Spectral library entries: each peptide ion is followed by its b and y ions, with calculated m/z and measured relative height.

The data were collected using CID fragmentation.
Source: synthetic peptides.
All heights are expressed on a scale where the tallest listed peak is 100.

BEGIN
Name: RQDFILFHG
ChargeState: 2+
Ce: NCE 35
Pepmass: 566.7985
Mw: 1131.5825
{213.098, 22} = y2 / {237.129, 1} = y4++ / {274.135, 1} = b4++ / {285.167, 9} = b2 / {293.671, 1} = y5++ / {330.677, 1} = b5++
{360.167, 11} = y3 / {367.205, 1} = y6++ / {387.219, 2} = b6++ / {400.194, 13} = b3 / {460.753, 3} = b7++ / {473.251, 6} = y4
{488.748, 1} = y8++ / {529.283, 59} = b8++ / {547.262, 4} = b4 / {586.335, 1} = y5 / {660.346, 14} = b5 / {733.403, 8} = y6
{773.430, 41} = b6 / {848.430, 1} = y7 / {920.499, 100} = b7 / {976.489, 1} = y8 / {1057.558, 1} = b8
END

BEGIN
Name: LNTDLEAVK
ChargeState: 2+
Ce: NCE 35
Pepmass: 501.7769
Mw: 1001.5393
{147.113, 2} = y1 / {228.134, 37} = b2 / {246.181, 2} = y2 / {317.218, 6} = y3 / {329.182, 8} = b3 / {388.213, 1} = y7++
{444.209, 5} = b4 / {445.235, 4} = y8++ / {446.261, 5} = y4 / {557.293, 2} = b5 / {559.345, 11} = y5 / {674.372, 18} = y6
{686.336, 2} = b6 / {757.373, 7} = b7 / {775.420, 100} = y7 / {856.441, 8} = b8 / {889.463, 12} = y8
END

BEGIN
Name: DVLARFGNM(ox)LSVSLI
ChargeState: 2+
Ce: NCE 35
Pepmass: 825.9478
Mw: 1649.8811
{245.186, 3} = y2 / {328.187, 3} = b3 / {332.218, 18} = y3 / {380.211, 1} = b7++ / {399.224, 3} = b4 / {431.286, 7} = y4
{437.233, 1} = b8++ / {510.750, 7} = b9++ / {518.318, 9} = y5 / {555.325, 20} = b5 / {567.292, 14} = b10++ / {610.808, 22} = b11++
{626.840, 1} = y11++ / {631.403, 9} = y6 / {660.342, 22} = b12++ / {662.358, 7} = y12++ / {702.393, 20} = b6 / {703.858, 92} = b13++
{718.900, 16} = y13++ / {759.415, 17} = b7 / {760.401, 66} = b14++ / {768.434, 3} = y14++ / {778.438, 5} = y7 / {873.458, 8} = b8
{892.481, 5} = y8 / {949.502, 7} = y9 / {1020.493, 19} = b9 / {1096.571, 15} = y10 / {1133.577, 40} = b10 / {1220.609, 27} = b11
{1252.672, 8} = y11 / {1319.678, 100} = b12 / {1323.709, 4} = y12 / {1406.710, 12} = b13 / {1436.793, 1} = y13 / {1519.794, 1} = b14
END

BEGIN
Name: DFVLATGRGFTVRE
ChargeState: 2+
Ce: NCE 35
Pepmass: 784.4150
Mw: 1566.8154
{263.103, 11} = b2 / {304.162, 2} = y2 / {362.171, 10} = b3 / {403.230, 2} = y3 / {459.246, 1} = b9++ / {461.249, 1} = y8++
{475.255, 3} = b4 / {504.278, 4} = y4 / {511.773, 3} = y9++ / {546.292, 2} = b5 / {547.291, 3} = y10++ / {583.304, 1} = b11++
{603.833, 2} = y11++ / {647.340, 1} = b6 / {651.346, 3} = y5 / {653.367, 13} = y12++ / {704.361, 1} = b7 / {708.367, 15} = y6
{710.888, 21} = b13++ / {726.902, 100} = y13++ / {860.462, 8} = b8 / {864.469, 1} = y7 / {917.484, 2} = b9 / {921.490, 1} = y8
{1022.538, 1} = y9 / {1064.552, 4} = b10 / {1093.575, 1} = y10 / {1165.600, 4} = b11 / {1206.659, 1} = y11 / {1264.668, 6} = b12
{1305.727, 1} = y12 / {1420.770, 1} = b13 / {1452.796, 1} = y13
END

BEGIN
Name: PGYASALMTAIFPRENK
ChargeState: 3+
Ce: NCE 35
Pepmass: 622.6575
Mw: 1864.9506
{261.156, 19} = y2 / {318.145, 16} = b3 / {322.180, 4} = y5++ / {389.182, 18} = b4 / {390.198, 6} = y3 / {395.714, 9} = y6++
{452.256, 12} = y7++ / {476.214, 10} = b5 / {487.775, 21} = y8++ / {538.298, 25} = y9++ / {546.299, 11} = y4 / {547.251, 18} = b6
{603.819, 46} = y10++ / {643.352, 44} = y5 / {660.335, 43} = b7 / {660.361, 43} = y11++ / {695.879, 26} = y12++ / {739.395, 89} = y13++
{774.914, 85} = y14++ / {790.421, 47} = y6 / {791.376, 33} = b8 / {803.408, 23} = b15++ / {856.445, 86} = y15++ / {860.430, 14} = b16++
{884.956, 100} = y16++ / {892.423, 5} = b9 / {903.505, 28} = y7 / {963.460, 11} = b10 / {974.542, 11} = y8 / {1075.589, 6} = y9
{1076.544, 12} = b11 / {1206.630, 2} = y10 / {1223.613, 1} = b12 / {1319.714, 1} = y11 / {1320.666, 1} = b13
END

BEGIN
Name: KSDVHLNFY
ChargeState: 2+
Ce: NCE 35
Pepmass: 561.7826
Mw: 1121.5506
{182.081, 4} = y1 / {216.134, 1} = b2 / {284.148, 1} = b5++ / {329.150, 26} = y2 / {331.161, 5} = b3 / {340.690, 1} = b6++
{347.171, 1} = y5++ / {397.711, 24} = b7++ / {430.230, 8} = b4 / {443.193, 6} = y3 / {454.219, 1} = y7++ / {471.246, 100} = b8++
{497.735, 1} = y8++ / {556.277, 1} = y4 / {567.289, 4} = b5 / {680.373, 26} = b6 / {693.336, 17} = y5 / {792.404, 6} = y6
{794.416, 23} = b7 / {907.431, 3} = y7 / {941.484, 7} = b8 / {994.463, 13} = y8
END

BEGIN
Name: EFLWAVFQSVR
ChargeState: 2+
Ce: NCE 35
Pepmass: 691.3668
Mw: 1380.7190
{274.187, 9} = y2 / {277.118, 10} = b2 / {361.219, 31} = y3 / {368.211, 1} = y6++ / {390.202, 13} = b3 / {489.278, 29} = y4
{496.769, 10} = y8++ / {553.311, 12} = y9++ / {576.282, 23} = b4 / {626.846, 5} = y10++ / {636.346, 100} = y5 / {647.319, 29} = b5
{735.415, 56} = y6 / {746.387, 40} = b6 / {806.452, 89} = y7 / {893.456, 16} = b7 / {992.531, 52} = y8 / {1021.514, 18} = b8
{1105.615, 13} = y9 / {1108.546, 13} = b9 / {1207.615, 7} = b10 / {1252.684, 1} = y10
END

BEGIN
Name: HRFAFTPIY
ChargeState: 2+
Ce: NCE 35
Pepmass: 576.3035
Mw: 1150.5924
{182.081, 1} = y1 / {256.640, 1} = b4++ / {294.167, 4} = b2 / {295.165, 2} = y2 / {330.174, 1} = b5++ / {380.698, 3} = b6++
{392.218, 23} = y3 / {429.224, 27} = b7++ / {441.236, 1} = b3 / {485.767, 100} = b8++ / {493.266, 11} = y4 / {512.273, 4} = b4
{640.334, 1} = y5 / {659.341, 15} = b5 / {711.371, 1} = y6 / {760.389, 35} = b6 / {857.442, 1} = b7 / {858.440, 3} = y7
{970.526, 6} = b8 / {1014.541, 1} = y8
END

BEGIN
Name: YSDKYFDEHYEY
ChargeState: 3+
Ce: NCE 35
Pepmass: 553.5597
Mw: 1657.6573
{182.081, 12} = y1 / {251.103, 5} = b2 / {306.127, 1} = y4++ / {311.124, 1} = y2 / {329.148, 1} = b5++ / {366.130, 1} = b3
{402.682, 2} = b6++ / {428.161, 1} = y6++ / {460.195, 4} = b7++ / {474.187, 1} = y3 / {501.696, 3} = y7++ / {524.717, 1} = b8++
{583.227, 1} = y8++ / {593.246, 7} = b9++ / {611.246, 1} = y4 / {647.275, 2} = y9++ / {657.288, 4} = b5 / {674.778, 6} = b10++
{704.788, 27} = y10++ / {739.299, 100} = b11++ / {740.289, 67} = y5 / {748.304, 30} = y11++ / {804.356, 1} = b6 / {855.316, 5} = y6
{919.383, 2} = b7 / {1002.384, 1} = y7 / {1048.426, 1} = b8 / {1165.447, 1} = y8 / {1185.485, 1} = b9
END

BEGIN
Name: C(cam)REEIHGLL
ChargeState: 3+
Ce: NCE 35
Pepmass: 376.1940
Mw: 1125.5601
{132.102, 5} = y1 / {159.073, 1} = b2++ / {220.137, 1} = y4++ / {223.594, 1} = b3++ / {245.186, 1} = y2 / {276.679, 1} = y5++
{288.116, 1} = b4++ / {302.207, 1} = y3 / {317.139, 1} = b2 / {341.200, 1} = y6++ / {344.658, 1} = b5++ / {405.721, 1} = y7++
{413.187, 2} = b6++ / {439.266, 1} = y4 / {441.698, 11} = b7++ / {446.182, 1} = b3 / {483.772, 1} = y8++ / {498.240, 100} = b8++
{552.350, 1} = y5 / {575.224, 1} = b4 / {681.393, 1} = y6 / {688.308, 1} = b5 / {810.436, 1} = y7 / {825.367, 1} = b6
{882.389, 1} = b7
END

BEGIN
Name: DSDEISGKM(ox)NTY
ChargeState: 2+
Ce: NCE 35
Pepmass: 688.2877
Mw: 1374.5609
{203.066, 1} = b2 / {283.129, 4} = y2 / {318.093, 3} = b3 / {365.165, 1} = y6++ / {397.172, 2} = y3 / {447.136, 17} = b4
{465.223, 1} = y8++ / {490.205, 3} = b9++ / {529.745, 1} = y9++ / {544.207, 3} = y4 / {547.227, 2} = b10++ / {560.220, 27} = b5
{587.258, 2} = y10++ / {597.751, 100} = b11++ / {630.774, 2} = y11++ / {647.252, 18} = b6 / {672.302, 4} = y5 / {704.273, 2} = b7
{729.324, 25} = y6 / {816.356, 54} = y7 / {832.368, 5} = b8 / {929.440, 12} = y8 / {979.404, 5} = b9 / {1058.482, 1} = y9
{1093.447, 8} = b10 / {1173.509, 1} = y10 / {1194.494, 5} = b11
END